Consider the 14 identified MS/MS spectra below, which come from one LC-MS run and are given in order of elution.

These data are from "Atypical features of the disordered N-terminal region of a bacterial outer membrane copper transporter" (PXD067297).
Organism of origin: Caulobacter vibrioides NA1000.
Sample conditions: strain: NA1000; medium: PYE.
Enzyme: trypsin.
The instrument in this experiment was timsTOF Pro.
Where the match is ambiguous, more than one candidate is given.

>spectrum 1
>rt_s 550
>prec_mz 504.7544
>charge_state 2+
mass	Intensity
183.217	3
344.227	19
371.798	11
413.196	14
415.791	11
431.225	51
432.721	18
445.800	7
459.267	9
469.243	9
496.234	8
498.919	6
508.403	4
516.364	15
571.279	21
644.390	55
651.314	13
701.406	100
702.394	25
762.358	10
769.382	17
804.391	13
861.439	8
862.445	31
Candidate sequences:
- FC(cam)GGKVANR - 99%
PTMs: carbamidomethylation on C2 | Calculated monoisotopic mass: 1007.4971 Da | Error: -2.8 ppm | Matched intensity: 48% | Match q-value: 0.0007 | Neutral mass: 1007.494 Da
Peak assignments:
- y(8)++, 431.225
- y(4)+, 459.267
- parent-NH3++, 496.234
- y(6)+, 644.390
- y(7)+, 701.406
- y(8)+, 861.439

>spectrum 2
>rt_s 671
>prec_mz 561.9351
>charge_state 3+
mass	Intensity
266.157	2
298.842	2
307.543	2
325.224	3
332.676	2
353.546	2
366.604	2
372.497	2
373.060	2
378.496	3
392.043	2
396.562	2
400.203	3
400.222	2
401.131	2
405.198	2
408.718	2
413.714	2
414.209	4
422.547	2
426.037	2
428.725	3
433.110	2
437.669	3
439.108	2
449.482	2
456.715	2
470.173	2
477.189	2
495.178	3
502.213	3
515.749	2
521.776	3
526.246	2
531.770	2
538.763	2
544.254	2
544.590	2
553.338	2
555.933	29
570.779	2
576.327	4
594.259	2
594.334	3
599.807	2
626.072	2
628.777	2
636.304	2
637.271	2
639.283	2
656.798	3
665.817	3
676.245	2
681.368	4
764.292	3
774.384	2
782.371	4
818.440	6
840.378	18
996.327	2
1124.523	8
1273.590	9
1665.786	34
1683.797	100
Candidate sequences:
- HTKINSYGEQDTYK - 90%
PTMs: none | Calculated monoisotopic mass: 1682.7900 Da | Error: -3.9 ppm | Matched intensity: 56% | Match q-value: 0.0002 | Neutral mass: 1682.783 Da
Peak assignments:
- b(6)-NH3++, 332.676
- b(7)-H2O++, 413.714
- b(7)-NH3++, 414.209
- y(8)++, 502.213
- b(9)++, 515.749
- y(4)+, 526.246
- parent-H2O+++, 555.933
- b(10)-H2O++, 570.779
- b(5)-H2O+, 576.327
- b(5)+, 594.334
- b(11)-NH3++, 628.777
- y(5)-H2O+, 636.304
- y(5)-NH3+, 637.271
- b(6)+, 681.368
- y(7)+, 840.378
- b(11)+, 1273.590
- parent+, 1683.797

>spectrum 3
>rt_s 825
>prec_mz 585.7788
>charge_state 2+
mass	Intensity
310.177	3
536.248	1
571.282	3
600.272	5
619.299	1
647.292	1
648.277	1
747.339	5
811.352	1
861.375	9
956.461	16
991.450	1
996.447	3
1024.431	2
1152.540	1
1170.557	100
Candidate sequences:
- VDNRDFNYK - 99%
PTMs: none | Calculated monoisotopic mass: 1169.5465 Da | Error: -3.0 ppm | Matched intensity: 95% | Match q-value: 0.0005 | Neutral mass: 1169.543 Da
Peak assignments:
- y(2)+, 310.177
- y(8)++, 536.248
- y(4)+, 571.282
- b(5)+, 600.272
- b(6)+, 747.339
- b(7)+, 861.375
- y(7)+, 956.461
- a(8)+, 996.447
- b(8)+, 1024.431
- parent+, 1170.557

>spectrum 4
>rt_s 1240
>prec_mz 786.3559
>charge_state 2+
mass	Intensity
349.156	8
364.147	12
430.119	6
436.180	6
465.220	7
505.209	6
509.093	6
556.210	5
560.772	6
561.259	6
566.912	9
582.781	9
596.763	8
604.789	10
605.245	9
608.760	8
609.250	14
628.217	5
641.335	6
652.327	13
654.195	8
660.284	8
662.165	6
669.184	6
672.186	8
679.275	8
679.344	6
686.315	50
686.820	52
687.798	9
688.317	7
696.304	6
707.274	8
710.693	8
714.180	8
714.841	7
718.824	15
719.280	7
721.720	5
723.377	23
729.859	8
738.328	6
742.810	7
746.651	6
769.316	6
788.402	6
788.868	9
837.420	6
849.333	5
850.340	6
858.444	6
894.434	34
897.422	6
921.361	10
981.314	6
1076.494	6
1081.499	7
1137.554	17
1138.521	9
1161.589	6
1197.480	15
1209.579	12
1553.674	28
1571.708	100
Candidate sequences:
- AEYAGGEGNANYSIR - 90%
PTMs: none | Calculated monoisotopic mass: 1570.7012 Da | Error: -2.5 ppm | Matched intensity: 43% | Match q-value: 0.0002 | Neutral mass: 1570.697 Da
Peak assignments:
- b(3)+, 364.147
- int ANYS, 436.180
- y(12)++, 604.789
- y(13)++, 686.315
- y(13)++ 13C, 686.820
- y(6)+, 723.377
- y(7)+, 837.420
- b(9)+, 849.333
- b(9)+ 13C, 850.340
- y(8)+, 894.434
- b(12)+, 1197.480
- parent+, 1571.708

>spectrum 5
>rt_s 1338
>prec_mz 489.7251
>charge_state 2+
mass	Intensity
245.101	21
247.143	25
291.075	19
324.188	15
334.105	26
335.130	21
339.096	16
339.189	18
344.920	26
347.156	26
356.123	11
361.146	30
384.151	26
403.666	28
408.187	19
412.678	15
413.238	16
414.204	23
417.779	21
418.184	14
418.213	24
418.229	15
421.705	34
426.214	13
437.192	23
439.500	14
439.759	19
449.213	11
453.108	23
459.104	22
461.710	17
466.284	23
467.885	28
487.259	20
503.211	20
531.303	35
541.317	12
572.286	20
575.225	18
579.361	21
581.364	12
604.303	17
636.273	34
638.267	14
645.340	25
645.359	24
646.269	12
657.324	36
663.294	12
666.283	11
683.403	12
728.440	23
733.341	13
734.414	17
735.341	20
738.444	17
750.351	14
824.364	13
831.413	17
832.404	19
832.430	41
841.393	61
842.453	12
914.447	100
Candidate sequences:
- M(ox)GENLWGR - 90%
PTMs: oxidation on M1 | Calculated monoisotopic mass: 977.4389 Da | Error: -3.3 ppm | Matched intensity: 11% | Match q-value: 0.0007 | Neutral mass: 977.436 Da
Peak assignments:
- b(3)+, 334.105
- b(4)-CH4SO+, 384.151
- y(3)+, 418.213
- y(4)+, 531.303
- y(5)+, 645.340
- y(7)+, 831.413

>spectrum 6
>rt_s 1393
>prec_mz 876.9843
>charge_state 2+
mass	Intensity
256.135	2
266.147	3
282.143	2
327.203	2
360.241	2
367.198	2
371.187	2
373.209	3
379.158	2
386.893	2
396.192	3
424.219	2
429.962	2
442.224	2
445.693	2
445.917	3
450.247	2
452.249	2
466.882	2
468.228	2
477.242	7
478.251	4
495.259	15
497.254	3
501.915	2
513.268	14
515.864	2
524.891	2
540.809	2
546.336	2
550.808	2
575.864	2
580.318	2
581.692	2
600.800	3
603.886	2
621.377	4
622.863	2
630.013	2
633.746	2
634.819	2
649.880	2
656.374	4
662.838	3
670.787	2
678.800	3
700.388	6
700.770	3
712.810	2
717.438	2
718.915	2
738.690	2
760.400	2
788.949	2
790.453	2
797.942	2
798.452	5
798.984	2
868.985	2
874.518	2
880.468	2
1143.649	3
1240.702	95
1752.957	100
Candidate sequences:
- GTPVSAPPATASGLSVGKR - 90%
PTMs: none | Calculated monoisotopic mass: 1751.9530 Da | Error: +0.6 ppm | Matched intensity: 68% | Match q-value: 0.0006 | Neutral mass: 1751.954 Da
Peak assignments:
- y(3)+, 360.241
- int PPAT, 367.198
- b(5)-H2O+, 424.219
- int PVSAP, 452.249
- b(6)-H2O+, 495.259
- b(6)+, 513.268
- y(5)+, 546.336
- y(14)++, 656.374
- b(9)-H2O+, 760.400
- y(17)-H2O++, 788.949
- y(17)++, 797.942
- y(9)+, 874.518
- y(12)+, 1143.649
- y(13)+, 1240.702
- parent+, 1752.957

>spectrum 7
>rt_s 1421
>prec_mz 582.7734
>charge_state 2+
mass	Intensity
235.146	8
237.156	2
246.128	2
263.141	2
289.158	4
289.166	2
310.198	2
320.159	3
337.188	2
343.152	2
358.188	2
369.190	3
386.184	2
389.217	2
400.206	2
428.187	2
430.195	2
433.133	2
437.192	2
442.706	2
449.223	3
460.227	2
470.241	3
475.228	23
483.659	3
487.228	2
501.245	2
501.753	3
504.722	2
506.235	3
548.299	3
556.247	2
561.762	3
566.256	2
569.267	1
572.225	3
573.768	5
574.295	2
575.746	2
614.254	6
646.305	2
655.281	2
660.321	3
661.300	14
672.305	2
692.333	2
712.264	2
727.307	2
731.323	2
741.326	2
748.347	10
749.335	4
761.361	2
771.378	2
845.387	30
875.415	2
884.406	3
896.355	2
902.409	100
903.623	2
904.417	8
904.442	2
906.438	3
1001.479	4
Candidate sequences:
- YVGPSWADNR - 99%
PTMs: none | Calculated monoisotopic mass: 1163.5360 Da | Error: -3.2 ppm | Matched intensity: 65% | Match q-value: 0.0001 | Neutral mass: 1163.532 Da
Peak assignments:
- a(2)+, 235.146
- b(2)+, 263.141
- y(2)+, 289.166
- b(3)+, 320.159
- y(3)-H2O+, 386.184
- y(8)-H2O++, 442.706
- y(4)+, 475.228
- y(9)++, 501.245
- parent-H2O++, 573.768
- y(5)+, 661.300
- b(6)-H2O+, 672.305
- y(6)-NH3+, 731.323
- y(6)+, 748.347
- b(7)+, 761.361
- y(7)+, 845.387
- y(8)-H2O+, 884.406
- y(8)+, 902.409
- y(9)+, 1001.479

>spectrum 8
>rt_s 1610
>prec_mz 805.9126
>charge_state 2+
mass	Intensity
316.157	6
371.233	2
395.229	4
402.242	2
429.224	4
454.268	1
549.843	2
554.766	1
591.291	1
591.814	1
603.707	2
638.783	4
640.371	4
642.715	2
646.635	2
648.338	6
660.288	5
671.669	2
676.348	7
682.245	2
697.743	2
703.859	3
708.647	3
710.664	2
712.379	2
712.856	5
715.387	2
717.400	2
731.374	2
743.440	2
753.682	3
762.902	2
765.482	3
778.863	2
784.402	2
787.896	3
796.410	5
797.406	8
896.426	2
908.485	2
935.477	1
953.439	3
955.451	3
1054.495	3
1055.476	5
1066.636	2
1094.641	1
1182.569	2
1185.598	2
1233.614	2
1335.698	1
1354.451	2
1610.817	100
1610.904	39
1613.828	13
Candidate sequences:
- SVEIKTGGYPAEFGR - 99%
PTMs: none | Calculated monoisotopic mass: 1609.8100 Da | Error: +0.4 ppm | Matched intensity: 50% | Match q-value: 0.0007 | Neutral mass: 1609.811 Da
Peak assignments:
- b(4)+, 429.224
- b(6)-H2O+, 640.371
- y(12)++, 648.338
- y(6)+, 676.348
- y(13)-H2O++, 703.859
- y(13)++, 712.856
- b(7)+, 715.387
- parent-NH3++, 797.406
- y(8)+, 896.426
- b(9)+, 935.477
- y(9)+, 953.439
- y(10)+, 1054.495
- y(11)+, 1182.569
- parent+, 1610.817

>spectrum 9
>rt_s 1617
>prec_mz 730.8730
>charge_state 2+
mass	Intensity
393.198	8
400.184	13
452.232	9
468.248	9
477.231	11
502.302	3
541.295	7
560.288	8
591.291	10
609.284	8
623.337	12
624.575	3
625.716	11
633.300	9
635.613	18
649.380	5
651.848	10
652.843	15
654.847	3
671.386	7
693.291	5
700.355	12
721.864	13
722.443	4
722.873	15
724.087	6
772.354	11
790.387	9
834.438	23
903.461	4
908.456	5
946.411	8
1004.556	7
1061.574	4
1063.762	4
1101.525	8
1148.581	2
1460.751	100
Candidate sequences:
- GTGPSGGLYIAGSAPR - 90%
PTMs: none | Calculated monoisotopic mass: 1459.7419 Da | Error: -7.2 ppm | Matched intensity: 51% | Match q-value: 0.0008 | Neutral mass: 1459.731 Da
Peak assignments:
- b(5)+, 400.184
- y(13)++, 623.337
- y(14)++, 651.848
- y(7)+, 671.386
- parent-H2O++, 721.864
- b(9)-H2O+, 772.354
- b(9)+, 790.387
- y(8)+, 834.438
- b(10)+, 903.461
- y(10)+, 1004.556
- y(11)+, 1061.574
- parent+, 1460.751

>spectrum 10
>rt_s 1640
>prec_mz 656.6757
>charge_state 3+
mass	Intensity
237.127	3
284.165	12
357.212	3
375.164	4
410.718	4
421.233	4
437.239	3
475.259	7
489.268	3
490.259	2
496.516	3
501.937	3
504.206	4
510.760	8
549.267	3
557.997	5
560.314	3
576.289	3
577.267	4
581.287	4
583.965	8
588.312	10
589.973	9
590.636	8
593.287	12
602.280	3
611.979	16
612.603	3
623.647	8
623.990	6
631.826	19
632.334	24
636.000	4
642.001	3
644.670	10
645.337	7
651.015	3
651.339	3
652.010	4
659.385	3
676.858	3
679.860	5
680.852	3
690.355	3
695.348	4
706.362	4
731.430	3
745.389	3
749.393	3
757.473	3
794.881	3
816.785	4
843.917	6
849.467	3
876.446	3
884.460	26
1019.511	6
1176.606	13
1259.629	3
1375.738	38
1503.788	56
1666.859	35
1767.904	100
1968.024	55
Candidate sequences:
- VTTYQISRPFNAGSAEVK - 90%
PTMs: none | Calculated monoisotopic mass: 1967.0112 Da | Error: -3.0 ppm | Matched intensity: 66% | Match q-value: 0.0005 | Neutral mass: 1967.005 Da
Peak assignments:
- b(3)-H2O+, 284.165
- y(3)-H2O+, 357.212
- b(8)++, 475.259
- y(11)++, 588.312
- y(16)+++, 589.973
- b(5)+, 593.287
- y(12)++, 631.826
- b(11)-H2O++, 645.337
- y(13)-NH3++, 679.860
- b(12)-H2O++, 680.852
- y(16)++, 884.460
- y(10)+, 1019.511
- b(10)-NH3+, 1176.606
- y(13)+, 1375.738
- y(14)+, 1503.788
- y(15)+, 1666.859
- y(16)+, 1767.904
- parent+, 1968.024

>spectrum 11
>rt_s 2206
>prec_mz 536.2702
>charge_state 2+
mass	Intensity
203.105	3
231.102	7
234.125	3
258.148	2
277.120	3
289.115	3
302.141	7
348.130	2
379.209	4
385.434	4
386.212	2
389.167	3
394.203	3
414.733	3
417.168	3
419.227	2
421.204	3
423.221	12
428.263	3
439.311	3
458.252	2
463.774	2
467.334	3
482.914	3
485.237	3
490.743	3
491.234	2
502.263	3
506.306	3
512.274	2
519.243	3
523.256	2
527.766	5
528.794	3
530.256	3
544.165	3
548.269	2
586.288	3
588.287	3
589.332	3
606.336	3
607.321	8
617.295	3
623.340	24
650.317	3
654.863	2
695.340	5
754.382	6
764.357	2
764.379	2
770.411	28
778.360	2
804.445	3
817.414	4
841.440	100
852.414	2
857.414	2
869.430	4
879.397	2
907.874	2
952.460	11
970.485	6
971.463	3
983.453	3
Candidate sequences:
- TEAFSLFEK - 99%
PTMs: none | Calculated monoisotopic mass: 1070.5284 Da | Error: -2.4 ppm | Matched intensity: 53% | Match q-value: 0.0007 | Neutral mass: 1070.526 Da
Peak assignments:
- a(2)+, 203.105
- y(2)-H2O+, 258.148
- int AFSL, 419.227
- y(3)+, 423.221
- parent-NH3++, 527.766
- y(5)+, 623.340
- y(6)+, 770.411
- y(7)+, 841.440
- y(8)-H2O+, 952.460
- y(8)+, 970.485

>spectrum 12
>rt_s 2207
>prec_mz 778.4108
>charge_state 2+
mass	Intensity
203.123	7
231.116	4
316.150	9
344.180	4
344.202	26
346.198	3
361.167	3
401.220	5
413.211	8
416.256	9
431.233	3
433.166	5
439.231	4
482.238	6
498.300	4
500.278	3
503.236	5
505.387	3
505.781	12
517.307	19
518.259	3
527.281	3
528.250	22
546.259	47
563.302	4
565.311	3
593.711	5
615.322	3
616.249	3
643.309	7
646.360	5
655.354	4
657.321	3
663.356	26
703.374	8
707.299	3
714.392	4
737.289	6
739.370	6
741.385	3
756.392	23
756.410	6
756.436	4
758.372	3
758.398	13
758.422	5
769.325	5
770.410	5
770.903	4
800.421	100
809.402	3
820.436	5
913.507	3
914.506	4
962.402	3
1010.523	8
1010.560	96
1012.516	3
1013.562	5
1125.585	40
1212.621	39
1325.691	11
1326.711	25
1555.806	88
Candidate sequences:
- MVLSDPLPGETQIR - 99%
PTMs: none | Calculated monoisotopic mass: 1554.8076 Da | Error: -0.3 ppm | Matched intensity: 76% | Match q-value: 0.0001 | Neutral mass: 1554.807 Da
Peak assignments:
- a(2)+, 203.123
- b(2)+, 231.116
- int LSD, 316.150
- b(3)+, 344.202
- y(3)+, 416.256
- b(4)+, 431.233
- y(4)-NH3+, 500.278
- y(9)++, 505.781
- y(4)+, 517.307
- b(5)-H2O+, 528.250
- b(5)+, 546.259
- y(10)++, 563.302
- b(6)+, 643.309
- y(5)+, 646.360
- y(12)++, 663.356
- y(6)+, 703.374
- b(7)+, 756.392
- y(7)+, 800.421
- y(8)+, 913.507
- y(9)+, 1010.560
- y(10)+, 1125.585
- y(11)+, 1212.621
- y(12)+, 1325.691
- parent+, 1555.806

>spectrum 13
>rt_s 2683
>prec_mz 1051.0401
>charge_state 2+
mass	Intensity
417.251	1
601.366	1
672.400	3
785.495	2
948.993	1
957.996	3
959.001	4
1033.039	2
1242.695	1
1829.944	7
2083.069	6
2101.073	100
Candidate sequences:
- VSSPGGSDTASEQILAALQAAK - 90%
PTMs: none | Calculated monoisotopic mass: 2100.0699 Da | Error: -2.0 ppm | Matched intensity: 86% | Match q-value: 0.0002 | Neutral mass: 2100.066 Da
Peak assignments:
- y(4)+, 417.251
- y(6)+, 601.366
- y(7)+, 672.400
- y(8)+, 785.495
- y(20)-H2O++, 948.993
- y(20)++, 957.996
- y(12)+, 1242.695
- parent+, 2101.073

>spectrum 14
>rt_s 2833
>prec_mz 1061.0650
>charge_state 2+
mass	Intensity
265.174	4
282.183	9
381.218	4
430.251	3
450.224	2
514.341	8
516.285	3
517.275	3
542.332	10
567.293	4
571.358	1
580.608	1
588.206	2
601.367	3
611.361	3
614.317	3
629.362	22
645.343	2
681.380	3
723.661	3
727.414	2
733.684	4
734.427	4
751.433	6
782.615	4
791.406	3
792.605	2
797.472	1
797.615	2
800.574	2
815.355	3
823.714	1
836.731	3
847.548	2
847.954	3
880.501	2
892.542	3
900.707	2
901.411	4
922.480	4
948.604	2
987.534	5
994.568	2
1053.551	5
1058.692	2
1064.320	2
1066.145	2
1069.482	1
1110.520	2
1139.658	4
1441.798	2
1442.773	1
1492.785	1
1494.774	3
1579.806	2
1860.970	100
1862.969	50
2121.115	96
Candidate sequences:
- FLPALSPATLQSESLGQSFK - 90%
PTMs: none | Calculated monoisotopic mass: 2120.1154 Da | Error: +0.0 ppm | Matched intensity: 41% | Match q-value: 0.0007 | Neutral mass: 2120.115 Da
Peak assignments:
- int LPA, 282.183
- y(3)+, 381.218
- a(5)+, 514.341
- b(5)+, 542.332
- b(6)-H2O+, 611.361
- b(6)+, 629.362
- b(8)+, 797.472
- b(9)-H2O+, 880.501
- y(18)-NH3++, 922.480
- y(19)++, 987.534
- b(11)+, 1139.658
- b(14)+, 1442.773
- y(14)+, 1492.785
- y(15)+, 1579.806
- y(18)+, 1860.970